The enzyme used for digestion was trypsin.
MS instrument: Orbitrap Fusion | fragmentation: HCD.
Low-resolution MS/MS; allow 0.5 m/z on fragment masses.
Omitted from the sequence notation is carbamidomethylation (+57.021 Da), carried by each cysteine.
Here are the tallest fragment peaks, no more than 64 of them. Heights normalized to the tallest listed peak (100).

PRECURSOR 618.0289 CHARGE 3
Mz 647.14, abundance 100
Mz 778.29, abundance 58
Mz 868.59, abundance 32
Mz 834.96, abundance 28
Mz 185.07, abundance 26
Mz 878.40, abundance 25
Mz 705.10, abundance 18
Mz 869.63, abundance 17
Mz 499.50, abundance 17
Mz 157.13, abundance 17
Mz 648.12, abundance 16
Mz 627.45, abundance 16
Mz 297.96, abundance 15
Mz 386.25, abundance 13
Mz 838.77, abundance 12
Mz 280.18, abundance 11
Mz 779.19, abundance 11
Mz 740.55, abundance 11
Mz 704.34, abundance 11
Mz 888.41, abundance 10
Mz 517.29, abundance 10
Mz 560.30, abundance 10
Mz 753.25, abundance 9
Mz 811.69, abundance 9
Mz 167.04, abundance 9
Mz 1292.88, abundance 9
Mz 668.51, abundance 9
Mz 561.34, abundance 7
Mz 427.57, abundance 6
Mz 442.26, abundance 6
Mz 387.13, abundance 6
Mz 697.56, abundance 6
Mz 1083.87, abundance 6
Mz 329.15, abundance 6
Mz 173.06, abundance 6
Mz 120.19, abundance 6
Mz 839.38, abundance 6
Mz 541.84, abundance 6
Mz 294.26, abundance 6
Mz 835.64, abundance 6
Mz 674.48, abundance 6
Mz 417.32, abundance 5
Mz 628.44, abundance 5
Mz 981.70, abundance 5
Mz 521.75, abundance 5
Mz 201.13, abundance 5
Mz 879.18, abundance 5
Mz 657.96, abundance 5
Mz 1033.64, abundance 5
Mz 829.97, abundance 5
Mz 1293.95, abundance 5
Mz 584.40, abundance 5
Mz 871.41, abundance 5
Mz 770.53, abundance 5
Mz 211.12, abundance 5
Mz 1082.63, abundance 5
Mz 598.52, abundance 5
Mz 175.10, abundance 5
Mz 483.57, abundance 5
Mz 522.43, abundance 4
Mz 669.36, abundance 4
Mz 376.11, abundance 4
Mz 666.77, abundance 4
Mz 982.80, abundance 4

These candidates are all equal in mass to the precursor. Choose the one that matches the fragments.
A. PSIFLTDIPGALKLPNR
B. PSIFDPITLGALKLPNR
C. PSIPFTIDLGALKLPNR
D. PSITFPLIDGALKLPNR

The answer is B, PSIFDPITLGALKLPNR. The counts of b and y ions that match are 16 for A, 23 for B, 16 for C and 14 for D.

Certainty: near certain
Explained peaks:
ion	m/z
F immonium	120.19
a2 or y1-H2O	157.13
b2-H2O	167.04
y1	175.10
b2	185.07
b3-H2O	280.18
y3	386.25
a4	417.32
y4	499.50
y10²⁺	541.84
b5	560.30
y11²⁺	598.52
y5	627.45
y5 M+1	628.44
y12²⁺	647.14
b13-H2O²⁺	668.51
y13²⁺	704.34
y6	740.55
b7	770.53
y14²⁺	778.29
y7	811.69
y15²⁺	834.96
y8	868.59
y8 M+1	869.63
b8	871.41
y16²⁺	878.40
y9	981.70
y9 M+1	982.80
y10	1082.63
y12	1292.88
y12 M+1	1293.95